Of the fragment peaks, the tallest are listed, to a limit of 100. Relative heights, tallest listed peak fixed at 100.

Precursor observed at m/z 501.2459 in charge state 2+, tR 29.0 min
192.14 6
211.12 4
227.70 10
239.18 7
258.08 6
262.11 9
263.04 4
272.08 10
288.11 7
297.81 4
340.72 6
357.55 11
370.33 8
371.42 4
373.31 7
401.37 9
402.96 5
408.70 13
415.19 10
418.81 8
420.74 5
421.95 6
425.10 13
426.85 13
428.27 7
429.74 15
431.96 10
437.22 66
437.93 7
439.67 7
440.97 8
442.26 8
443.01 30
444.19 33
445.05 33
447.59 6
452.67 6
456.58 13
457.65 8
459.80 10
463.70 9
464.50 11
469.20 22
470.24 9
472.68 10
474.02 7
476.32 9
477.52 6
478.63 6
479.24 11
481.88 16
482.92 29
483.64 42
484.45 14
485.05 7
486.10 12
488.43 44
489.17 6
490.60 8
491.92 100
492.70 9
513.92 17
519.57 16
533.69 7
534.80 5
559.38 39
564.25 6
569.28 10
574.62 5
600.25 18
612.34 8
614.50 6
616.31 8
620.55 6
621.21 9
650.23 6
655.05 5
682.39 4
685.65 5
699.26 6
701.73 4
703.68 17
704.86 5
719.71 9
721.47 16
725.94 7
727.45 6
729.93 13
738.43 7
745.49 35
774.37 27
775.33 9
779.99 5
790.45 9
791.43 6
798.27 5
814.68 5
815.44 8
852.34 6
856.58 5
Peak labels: [(272.08, "y2"), (488.43, "y4"), (559.38, "y5"), (745.49, "y6"), (437.22, "y7 2+"), (472.68, "y8 2+"), (443.01, "b4"), (239.18, "b3-H2O"), (425.10, "b4-H2O"), (491.92, "p-H2O 2+")]
Leading candidate: GAQWADTPR
Probability: 99%
Modified residues: none | Bond coverage: 6 of 8 | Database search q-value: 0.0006 | Precursor neutral mass: 1000.477 Da

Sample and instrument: This sample is of Desulfovibrio falkowii origin. Tests whether Desulfovibrio desulfuricans strain G11 fixes CO2 through the reductive glycine pathway. Label-free proteomes of cells grown autotrophically (H2/CO2/sulphate) were compared with cells grown heterotrophically with added acetate (acetate/H2/CO2/sulphate), in biological replicates; only two heterotrophic runs are in this set. Experimental condition: strain: G11 (DSM 7057); material: cells; medium: heterotrophic (acetate/H2/CO2/sulphate); time: late exponential phase. The proteins were cleaved with trypsin. How were the spectra acquired? On LTQ Orbitrap, using CID. Fragment masses are of low resolution, good to about 0.5 m/z.